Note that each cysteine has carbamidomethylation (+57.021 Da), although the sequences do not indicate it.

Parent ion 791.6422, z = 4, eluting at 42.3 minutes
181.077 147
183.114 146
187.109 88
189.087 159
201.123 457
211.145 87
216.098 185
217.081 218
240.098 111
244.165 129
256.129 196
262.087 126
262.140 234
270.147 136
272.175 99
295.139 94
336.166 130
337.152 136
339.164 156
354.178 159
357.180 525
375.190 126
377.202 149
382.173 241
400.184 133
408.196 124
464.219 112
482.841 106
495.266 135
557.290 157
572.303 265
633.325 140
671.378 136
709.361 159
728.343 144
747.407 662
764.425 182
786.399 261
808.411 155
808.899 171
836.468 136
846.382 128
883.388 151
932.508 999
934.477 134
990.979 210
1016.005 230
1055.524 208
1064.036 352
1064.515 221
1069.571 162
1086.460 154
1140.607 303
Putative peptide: unknown
Precursor neutral mass: 3162.540 Da

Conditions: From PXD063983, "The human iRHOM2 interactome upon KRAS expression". Taxon: Homo sapiens. Protein cleavage by trypsin. Peptides were fragmented with HCD and the spectra were recorded on Q Exactive.